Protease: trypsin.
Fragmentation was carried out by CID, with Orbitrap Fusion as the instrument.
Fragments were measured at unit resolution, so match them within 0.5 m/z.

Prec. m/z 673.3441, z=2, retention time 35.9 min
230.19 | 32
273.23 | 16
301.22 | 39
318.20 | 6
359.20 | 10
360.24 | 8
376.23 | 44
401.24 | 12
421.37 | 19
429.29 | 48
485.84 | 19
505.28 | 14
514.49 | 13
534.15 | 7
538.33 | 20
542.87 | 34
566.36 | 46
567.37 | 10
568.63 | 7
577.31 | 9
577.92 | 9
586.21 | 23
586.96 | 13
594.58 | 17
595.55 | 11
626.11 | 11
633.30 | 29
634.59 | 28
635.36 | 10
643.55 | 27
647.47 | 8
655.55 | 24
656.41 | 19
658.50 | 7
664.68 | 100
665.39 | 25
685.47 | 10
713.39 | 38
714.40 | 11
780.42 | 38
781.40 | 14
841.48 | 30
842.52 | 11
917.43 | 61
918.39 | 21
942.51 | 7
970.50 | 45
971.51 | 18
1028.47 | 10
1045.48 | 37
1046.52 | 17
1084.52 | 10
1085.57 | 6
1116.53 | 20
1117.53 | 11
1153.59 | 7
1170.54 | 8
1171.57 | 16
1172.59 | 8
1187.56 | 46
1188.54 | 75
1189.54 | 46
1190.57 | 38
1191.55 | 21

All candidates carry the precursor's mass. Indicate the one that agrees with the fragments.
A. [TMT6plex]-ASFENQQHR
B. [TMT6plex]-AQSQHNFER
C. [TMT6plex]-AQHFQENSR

C, sequence [TMT6plex]-AQHFQENSR.

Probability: 99%
Fragment annotation:
  376.23 y3
  505.28 y4
  633.30 y5
  780.42 y6
  917.43 y7
  1045.48 y8
  301.22 b1
  429.29 b2
  566.36 b3
  713.39 b4
  841.48 b5
  421.37 b5²⁺
  970.50 b6
  485.84 b6²⁺
  1084.52 b7
  542.87 b7²⁺
  1171.57 b8
  359.20 y3-NH3
  1028.47 y8-NH3
  1153.59 b8-H2O
  273.23 a1
  401.24 a2
  538.33 a3
  942.51 a6
  664.68 p-H2O²⁺
  567.37 b3 isotope
  714.40 b4 isotope
  781.40 y6 isotope
  842.52 b5 isotope
  918.39 y7 isotope
  971.51 b6 isotope
  1046.52 y8 isotope
  1085.57 b7 isotope
  1172.59 b8 isotope